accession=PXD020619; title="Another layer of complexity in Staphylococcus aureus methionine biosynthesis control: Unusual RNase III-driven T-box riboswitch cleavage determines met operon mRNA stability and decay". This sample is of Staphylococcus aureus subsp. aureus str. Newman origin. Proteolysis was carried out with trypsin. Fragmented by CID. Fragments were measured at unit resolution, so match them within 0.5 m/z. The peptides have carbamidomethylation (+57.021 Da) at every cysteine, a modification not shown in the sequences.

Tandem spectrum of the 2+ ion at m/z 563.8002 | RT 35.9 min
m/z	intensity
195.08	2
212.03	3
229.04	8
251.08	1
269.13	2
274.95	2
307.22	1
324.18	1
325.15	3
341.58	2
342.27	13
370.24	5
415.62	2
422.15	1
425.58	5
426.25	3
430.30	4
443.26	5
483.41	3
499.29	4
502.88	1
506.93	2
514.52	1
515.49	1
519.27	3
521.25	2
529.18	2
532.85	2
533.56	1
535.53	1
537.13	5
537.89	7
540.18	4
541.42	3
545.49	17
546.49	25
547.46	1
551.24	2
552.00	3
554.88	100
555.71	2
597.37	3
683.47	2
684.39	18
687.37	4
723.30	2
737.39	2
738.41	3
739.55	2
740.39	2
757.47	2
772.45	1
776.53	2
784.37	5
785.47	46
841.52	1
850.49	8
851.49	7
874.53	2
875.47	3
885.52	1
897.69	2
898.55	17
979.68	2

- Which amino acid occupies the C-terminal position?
  K (lysine).

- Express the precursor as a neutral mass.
  1125.586 Da, found by subtracting 1.00728 from the m/z and multiplying the difference by 2.

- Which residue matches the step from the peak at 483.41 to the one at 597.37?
  Here the gap is 113.96, a match for asparagine (N) with its residue mass of 114.04.

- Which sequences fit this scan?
  NNLTSNLTNK(+8)
Estimated confidence: confident, 99%

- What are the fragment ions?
  prec-18^2+ 554.88
y(7) 785.47
y(6) 684.39
y(8) 898.55
b(3) 342.27
b(2) 229.04
b(4) 443.26
y(3) 370.24
y(5) 597.37
b(4)-17 426.25
b(3)-17 325.15
b(2)-17 212.03
y(4) 483.41
b(7)-17 740.39
y(2) 269.13
b(7) 757.47

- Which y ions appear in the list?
  y2, y3, y4, y5, y6, y7 and y8.

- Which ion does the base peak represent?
  m/z 554.88 = prec-18^2+; the whole peptide after loss of water.

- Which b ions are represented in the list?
  b2, b3, b4 and b7.

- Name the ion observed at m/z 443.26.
  The annotation at m/z 443.26 is b(4), which stands for the first 4 residues (NNLT), charge 1+.